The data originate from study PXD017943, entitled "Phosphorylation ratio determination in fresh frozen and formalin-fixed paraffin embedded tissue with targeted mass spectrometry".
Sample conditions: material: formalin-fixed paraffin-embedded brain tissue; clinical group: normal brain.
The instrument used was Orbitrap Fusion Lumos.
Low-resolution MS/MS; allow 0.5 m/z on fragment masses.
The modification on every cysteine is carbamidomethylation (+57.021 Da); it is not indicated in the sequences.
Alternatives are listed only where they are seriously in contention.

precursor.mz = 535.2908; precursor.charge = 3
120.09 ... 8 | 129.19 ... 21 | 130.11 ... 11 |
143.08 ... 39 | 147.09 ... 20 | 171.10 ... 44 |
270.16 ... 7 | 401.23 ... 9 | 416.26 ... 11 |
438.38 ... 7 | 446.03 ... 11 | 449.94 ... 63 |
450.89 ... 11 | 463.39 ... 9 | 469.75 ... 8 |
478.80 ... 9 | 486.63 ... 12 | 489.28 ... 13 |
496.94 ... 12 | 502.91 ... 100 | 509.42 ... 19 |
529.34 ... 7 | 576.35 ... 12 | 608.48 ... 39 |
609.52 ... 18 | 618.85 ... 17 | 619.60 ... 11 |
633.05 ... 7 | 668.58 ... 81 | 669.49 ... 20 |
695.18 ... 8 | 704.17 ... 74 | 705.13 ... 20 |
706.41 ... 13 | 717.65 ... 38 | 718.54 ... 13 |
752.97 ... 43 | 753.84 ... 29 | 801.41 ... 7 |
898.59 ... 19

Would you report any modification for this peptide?
Yes. Mods: phosphorylation on T6.

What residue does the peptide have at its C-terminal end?
Lysine, K.

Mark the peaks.
147.09	y1
489.28	y5
576.35	y6
801.41	y8
401.23	y8++
898.59	y9
449.94	y9++
717.65	y13++
478.80	y13+++
752.97	y14++
171.10	b2
270.16	b3
706.41	b6
486.63	b14+++
129.19	y1-H2O
704.17	y14-H3PO4++
608.48	b6-H3PO4
509.42	b10-H3PO4++
143.08	a2
502.91	prec-H3PO4+++
529.34	prec-H2O+++
609.52	b6-H3PO4 M+1

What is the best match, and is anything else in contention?
  VAVVRT[+79.9663]PPKSPSSAK, probability 99%

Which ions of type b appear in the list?
b2, b3, b6 and b14.

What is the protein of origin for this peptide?
Microtubule-associated protein tau (MAPT, P10636), residues 543 to 557.

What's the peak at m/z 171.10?
m/z 171.10 = b2; the first 2 residues (VA), charge 1+.

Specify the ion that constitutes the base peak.
The peak at m/z 502.91 comes from prec-H3PO4+++, that is, the whole peptide after loss of phosphoric acid.